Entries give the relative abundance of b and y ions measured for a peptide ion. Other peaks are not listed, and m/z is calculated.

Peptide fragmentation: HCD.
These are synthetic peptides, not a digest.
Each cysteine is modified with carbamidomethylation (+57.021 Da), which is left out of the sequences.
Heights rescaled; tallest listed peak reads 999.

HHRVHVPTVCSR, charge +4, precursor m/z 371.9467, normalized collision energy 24
(138.07,4) (b2^2);
(175.12,75) (y1);
(211.59,60) (y3^2);
(256.15,6) (b6^3);
(261.13,18) (y4^2);
(262.15,196) (y2);
(275.13,20) (b2);
(288.50,9) (b7^3);
(322.18,42) (b8^3);
(334.18,297) (b5^2);
(360.18,65) (y6^2);
(383.71,726) (b6^2);
(422.18,999) (y3);
(431.23,7) (b3);
(432.24,78) (b7^2);
(482.76,420) (b8^2);
(521.25,236) (y4);
(530.29,27) (b4);
(532.30,38) (b9^2);
(622.30,59) (y5);
(667.35,54) (b5);
(719.35,25) (y6);
(766.42,87) (b6)

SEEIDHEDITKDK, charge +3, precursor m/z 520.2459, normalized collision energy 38
(147.11,999) (y1);
(217.08,750) (b2);
(262.14,626) (y2);
(346.12,62) (b3);
(390.23,175) (y3);
(491.28,331) (y4);
(493.25,583) (y8^2);
(550.76,353) (y9^2);
(604.37,96) (y5);
(607.31,153) (y10^2);
(671.83,267) (y11^2);
(719.39,181) (y6);
(848.44,255) (y7);
(985.49,100) (y8);
(1100.52,169) (y9)

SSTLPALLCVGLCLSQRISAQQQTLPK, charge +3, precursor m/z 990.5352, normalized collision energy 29
(147.11,172) (y1);
(244.17,638) (y2);
(276.12,513) (b3);
(389.20,214) (b4);
(557.29,121) (b6);
(670.38,149) (b7);
(879.47,188) (y15^2);
(943.49,92) (b9);
(964.52,326) (y17^2);
(1014.06,148) (y18^2);
(1094.07,381) (y19^2);
(1150.61,674) (y20^2);
(1242.67,113) (y22^2);
(1291.20,999) (y23^2)

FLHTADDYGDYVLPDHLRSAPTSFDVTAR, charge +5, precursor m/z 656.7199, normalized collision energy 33
(175.12,134) (y1);
(246.16,54) (y2);
(261.16,33) (b2);
(343.17,39) (b6^2);
(347.20,278) (y3);
(354.69,20) (y6^2);
(398.22,211) (b3);
(400.68,98) (b7^2);
(446.27,343) (y4);
(482.21,20) (b8^2);
(497.25,39) (y9^2);
(499.27,86) (b4);
(519.94,34) (y14^3);
(558.28,24) (y15^3);
(561.30,367) (y5);
(568.24,21) (b10^2);
(570.30,71) (b5);
(590.64,201) (y16^3);
(628.33,180) (y17^3);
(661.35,38) (y18^3);
(685.33,88) (b6);
(708.37,111) (y6);
(710.88,58) (y13^2);
(715.71,34) (y19^3);
(773.06,37) (y21^3);
(779.41,282) (y14^2);
(795.40,87) (y7);
(800.36,463) (b7);
(836.92,82) (y15^2);
(885.45,999) (y16^2);
(896.45,39) (y8);
(941.99,281) (y17^2);
(963.42,34) (b8);
(991.53,96) (y18^2);
(993.50,65) (y9);
(1135.47,105) (b10);
(1298.53,36) (b11)

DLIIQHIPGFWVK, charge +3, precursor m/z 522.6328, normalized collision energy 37
(147.11,133) (y1);
(229.12,369) (b2);
(246.18,94) (y2);
(342.20,56) (b3);
(367.21,42) (y6^2);
(432.26,103) (y3);
(455.29,15) (b4);
(556.31,9) (y9^2);
(579.33,31) (y4);
(612.85,31) (y10^2);
(636.35,65) (y5);
(669.39,30) (y11^2);
(720.40,27) (b6);
(733.40,999) (y6);
(846.49,153) (y7);
(983.55,94) (y8);
(1111.60,13) (y9)

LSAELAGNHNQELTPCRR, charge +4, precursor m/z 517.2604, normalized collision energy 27
(175.12,14) (y1);
(201.12,208) (b2);
(272.16,9) (b3);
(294.66,13) (y4^2);
(345.18,10) (y5^2);
(401.20,72) (b4);
(401.72,45) (y6^2);
(437.55,21) (y10^3);
(447.23,5) (b9^2);
(466.24,11) (y7^2);
(475.57,16) (y11^3);
(494.57,116) (y12^3);
(504.25,8) (b10^2);
(514.29,13) (b5);
(518.25,386) (y13^3);
(530.27,21) (y8^2);
(555.95,513) (y14^3);
(585.32,4) (b6);
(587.29,77) (y9^2);
(588.30,30) (y4);
(598.96,282) (y15^3);
(622.64,917) (y16^3);
(651.65,999) (y17^3);
(655.82,81) (y10^2);
(689.34,12) (b13^2);
(712.84,53) (y11^2);
(741.35,408) (y12^2);
(756.39,5) (b8);
(776.87,459) (y13^2);
(833.42,246) (y14^2);
(897.94,86) (y15^2)

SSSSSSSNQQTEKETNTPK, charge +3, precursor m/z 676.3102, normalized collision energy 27
(175.07,392) (b2);
(244.17,84) (y2);
(262.10,35) (b3);
(345.21,19) (y3);
(349.14,30) (b4);
(436.17,20) (b5);
(523.20,14) (b6);
(524.27,22) (y9^2);
(588.30,25) (y10^2);
(689.35,23) (y6);
(709.35,102) (y12^2);
(752.87,284) (y13^2);
(796.38,635) (y14^2);
(817.44,21) (y7);
(839.90,817) (y15^2);
(883.41,742) (y16^2);
(926.93,999) (y17^2);
(946.48,14) (y8);
(970.45,47) (y18^2)

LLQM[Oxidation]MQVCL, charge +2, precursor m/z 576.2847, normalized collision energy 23
(132.10,307) (y1);
(292.13,999) (y2);
(391.20,160) (y3);
(761.37,257) (b6);
(860.44,675) (b7);
(1020.47,183) (b8)

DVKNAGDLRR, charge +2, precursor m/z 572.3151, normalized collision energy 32
(175.12,731) (y1);
(444.30,291) (y3);
(465.27,364) (y8^2);
(514.80,999) (y9^2);
(616.35,195) (y5);
(801.43,154) (y7);
(969.51,214) (b9)